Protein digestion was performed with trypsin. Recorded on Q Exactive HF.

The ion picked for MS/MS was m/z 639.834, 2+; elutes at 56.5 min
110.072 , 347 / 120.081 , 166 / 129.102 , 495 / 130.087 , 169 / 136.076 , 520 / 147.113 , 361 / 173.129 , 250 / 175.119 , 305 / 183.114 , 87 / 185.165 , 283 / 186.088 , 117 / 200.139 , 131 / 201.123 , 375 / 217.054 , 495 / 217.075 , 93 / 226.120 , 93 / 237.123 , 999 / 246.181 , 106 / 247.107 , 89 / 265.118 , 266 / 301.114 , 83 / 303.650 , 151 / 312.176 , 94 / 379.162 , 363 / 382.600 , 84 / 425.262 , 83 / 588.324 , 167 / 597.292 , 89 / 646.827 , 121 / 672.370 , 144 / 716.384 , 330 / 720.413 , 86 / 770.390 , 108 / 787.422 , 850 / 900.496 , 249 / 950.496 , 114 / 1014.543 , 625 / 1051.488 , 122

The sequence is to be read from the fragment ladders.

The precursor's neutral mass is 1277.653 Da, given m/z 639.834 and charge 2+.

The y series goes from the C-terminus, and its starting value is water plus a proton (19.018):
y1 175.119: +156.101 = R
y2 312.176: +137.057 = H
y3 425.262: +113.086 = L/I
y4 588.324: +163.062 = Y
y5 716.384: +128.060 = Q
y6 787.422: +71.038 = A
y7 900.496: +113.074 = L/I
y8 1014.543: +114.047 = N
Step from the final y ion to the whole peptide (MH+): 264.12 = a gap that could be T + Y

b series, reading in from the N-terminus, initial value a proton (1.007):
b2 265.118: +264.111 = a gap that could be T + Y
b3 379.162: +114.044 = N

Together the steps give (264.111 Da)NLAQYLHR, with each open stretch written as its mass. L is written for L/I.

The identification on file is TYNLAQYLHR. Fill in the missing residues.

TY weighs 264.111, for the gap of 264.111.
The whole peptide comes to 1277.652 Da, against 1277.653 measured.

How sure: almost certain
Fragment assignments: 110.072 is imm(H), 136.076 is imm(Y), 175.119 is y1, 237.123 is a2, 247.107 is b2-H2O, 265.118 is b2, 312.176 is y2, 379.162 is b3, 425.262 is y3, 588.324 is y4, 716.384 is y5, 770.390 is y6-NH3, 787.422 is y6, 900.496 is y7, 1014.543 is y8